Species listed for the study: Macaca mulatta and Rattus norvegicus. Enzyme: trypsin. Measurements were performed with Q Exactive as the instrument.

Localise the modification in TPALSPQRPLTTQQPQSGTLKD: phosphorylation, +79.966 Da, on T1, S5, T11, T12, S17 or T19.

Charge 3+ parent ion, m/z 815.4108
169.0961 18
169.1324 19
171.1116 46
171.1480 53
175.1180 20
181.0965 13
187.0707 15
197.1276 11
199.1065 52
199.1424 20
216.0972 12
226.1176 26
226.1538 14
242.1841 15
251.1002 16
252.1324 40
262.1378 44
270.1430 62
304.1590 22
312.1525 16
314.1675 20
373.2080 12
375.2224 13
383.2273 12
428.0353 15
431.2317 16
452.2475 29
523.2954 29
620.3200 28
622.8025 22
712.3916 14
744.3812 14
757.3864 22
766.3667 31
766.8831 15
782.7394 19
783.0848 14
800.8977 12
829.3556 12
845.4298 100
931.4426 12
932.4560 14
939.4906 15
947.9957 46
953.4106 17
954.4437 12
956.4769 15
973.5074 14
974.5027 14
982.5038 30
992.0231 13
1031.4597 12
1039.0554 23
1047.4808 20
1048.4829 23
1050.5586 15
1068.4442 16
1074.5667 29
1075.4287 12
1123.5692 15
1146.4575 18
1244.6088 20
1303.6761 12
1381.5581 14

When tested against b2 at 199.1065, b3 at 270.1430 and b4 at 383.2273, the placement at S5 holds and the placement at T1 does not. For y14^2+ at 757.3864, b8 at 931.4426 and y17^2+ at 947.9957, S5 gives a match and placement on T11 gives none. Ion(s) y14^2+ at 757.3864, b8 at 931.4426 and y17^2+ at 947.9957: match for S5, no match for T12. Site = S5; peptide = TPALS[Phospho]PQRPLTTQQPQSGTLKD.

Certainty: confident, 99%
Ion assignments:
262.14	y2
375.22	y3
620.32	y6
845.43	y8
757.39	y14^2+
948.00	y17^2+
1123.57	y20^2+
199.11	b2
270.14	b3
383.23	b4
931.44	b8
939.49	y17-17^2+
982.50	y18-98^2+
1039.06	y19-98^2+
1074.57	y20-98^2+
181.10	b2-18
252.13	b3-18
452.25	b5-98
171.11	a2
782.74	precursor-98^3+
169.10	internal-PA
216.10	internal-QS
226.12	internal-PQ
242.18	internal-LK